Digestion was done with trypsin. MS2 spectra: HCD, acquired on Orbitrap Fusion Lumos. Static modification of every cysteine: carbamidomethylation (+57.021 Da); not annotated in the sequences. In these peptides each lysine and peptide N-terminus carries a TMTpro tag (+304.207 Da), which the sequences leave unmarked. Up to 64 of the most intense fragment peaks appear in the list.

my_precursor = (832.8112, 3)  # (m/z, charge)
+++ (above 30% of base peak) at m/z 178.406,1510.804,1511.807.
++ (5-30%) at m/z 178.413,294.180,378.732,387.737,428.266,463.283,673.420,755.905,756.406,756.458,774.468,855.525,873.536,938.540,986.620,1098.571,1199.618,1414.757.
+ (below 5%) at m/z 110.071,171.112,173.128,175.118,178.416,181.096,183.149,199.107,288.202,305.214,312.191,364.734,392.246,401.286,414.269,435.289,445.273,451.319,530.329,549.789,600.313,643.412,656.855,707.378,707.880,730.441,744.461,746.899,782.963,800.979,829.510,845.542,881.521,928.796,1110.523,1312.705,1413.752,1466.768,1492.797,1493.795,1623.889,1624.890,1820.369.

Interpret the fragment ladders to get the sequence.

A precursor at m/z 832.8112 with charge 3+ means a neutral mass of 2495.412 Da.

The y-ion series, read from the C-terminus, with a start of 19.018 (water plus a proton):
y1 175.118: +156.100 = R
y2 288.202: +113.084 = L/I
y3 401.286: +113.084 = L/I
y4 530.329: +129.043 = E
y5 643.412: +113.083 = L/I
y6 744.461: +101.049 = T
y7 881.521: +137.060 = H
y8 938.540: +57.019 = G
y9 1098.571: +160.031 = C(+57.02)
y10 1199.618: +101.047 = T
y11 1312.705: +113.087 = L/I
y12 1413.752: +101.047 = T
y13 1510.804: +97.052 = P
y14 1623.889: +113.085 = L/I
Intact peptide (MH+) less the final y ion: 872.53 = an unresolved gap

The b series goes from the N-terminus, and its starting value is a proton (1.007):
b1 392.246: +391.239 = S with the terminal +304.21
b2 463.283: +71.037 = A
b4 673.420: +210.137 = a gap (could be L/I + P, in either order)
b5 774.468: +101.048 = T
b6 873.536: +99.068 = V
b7 986.620: +113.084 = L/I

Together the steps give SA<gap 210.137>TVLPTLTCGHTLELLR, with each open stretch written as its mass. Read L as L or I.

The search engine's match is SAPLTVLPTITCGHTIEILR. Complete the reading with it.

PL accounts for the 210.137 gap (calc. 210.137).
Calculated mass 2495.411 Da; observed 2495.412 Da.

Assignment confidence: 0.99
Peak assignments: H immonium 110.071, int PT-CO 171.112, y1 175.118, int PT-H2O 181.096, int PT 199.107, y2 288.202, int PLT-H2O 294.180, tag ion 305.214, int PLT 312.191, b1 392.246, y3 401.286, a2 435.289, b2-H2O 445.273, b2 463.283, y4 530.329, y9++ 549.789, y10++ 600.313, y5 643.412, y11++ 656.855, b4 673.420, y12++ 707.378, y12++ isotope 707.880, y6 744.461, y13-H2O++ 746.899, y13++ 755.905, y13++ isotope 756.406, b5-H2O 756.458, b5 774.468, a6 845.542, b6-H2O 855.525, b6 873.536, y7 881.521, y8 938.540, b7 986.620, y9 1098.571, y10 1199.618, y11 1312.705, y12 1413.752, y12 isotope 1414.757, y13-H2O 1492.797, y13-H2O isotope 1493.795, y13 1510.804, y13 isotope 1511.807, y14 1623.889, y14 isotope 1624.890